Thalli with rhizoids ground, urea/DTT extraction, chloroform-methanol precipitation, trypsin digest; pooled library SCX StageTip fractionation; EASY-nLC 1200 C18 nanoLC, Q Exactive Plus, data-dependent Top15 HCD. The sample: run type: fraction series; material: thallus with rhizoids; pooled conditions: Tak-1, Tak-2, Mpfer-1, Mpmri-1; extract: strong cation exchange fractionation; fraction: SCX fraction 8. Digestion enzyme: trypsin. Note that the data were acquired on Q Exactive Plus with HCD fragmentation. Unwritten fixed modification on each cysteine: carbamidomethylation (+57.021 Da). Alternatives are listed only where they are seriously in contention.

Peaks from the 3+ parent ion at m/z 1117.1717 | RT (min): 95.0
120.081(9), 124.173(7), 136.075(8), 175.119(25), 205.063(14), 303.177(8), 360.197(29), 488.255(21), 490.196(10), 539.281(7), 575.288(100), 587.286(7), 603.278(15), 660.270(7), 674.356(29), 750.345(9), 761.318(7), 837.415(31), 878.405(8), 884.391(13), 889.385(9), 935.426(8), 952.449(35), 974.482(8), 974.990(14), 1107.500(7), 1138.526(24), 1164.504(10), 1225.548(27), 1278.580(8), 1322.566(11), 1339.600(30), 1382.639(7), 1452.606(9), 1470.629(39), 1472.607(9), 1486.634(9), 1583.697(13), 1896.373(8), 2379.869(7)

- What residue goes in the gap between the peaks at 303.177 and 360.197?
  The two peaks differ by 57.020; this matches glycine (G), residue mass 57.021.

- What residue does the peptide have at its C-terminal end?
  Arginine, symbol R.

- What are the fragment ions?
  175.119,y_1
303.177,y_2
360.197,y_3
488.255,y_4
575.288,y_5
674.356,y_6
837.415,y_7
952.449,y_8
1138.526,y_9
1225.548,y_10
1339.600,y_11
1470.629,y_12
205.063,b_2
490.196,b_5
603.278,b_6
750.345,b_7
878.405,b_8
935.426,b_9
1107.500,b_11
1322.566,y_11-17
539.281,b_6-64
120.081,immonium F
136.075,immonium Y

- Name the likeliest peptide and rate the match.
  * GM(ox)VDALFQGATGMGTQNAIMNSWDYVSQGQR - confident

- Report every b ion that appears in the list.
  b2, b5, b6, b7, b8, b9 and b11.

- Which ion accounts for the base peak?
  You are looking at y_5 at m/z 575.288, which corresponds to the last 5 residues (SQGQR), charge 1+.

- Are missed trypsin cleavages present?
  None were missed.

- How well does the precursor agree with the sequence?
  Theoretical m/z = 1117.1727, thus error = -0.9 ppm.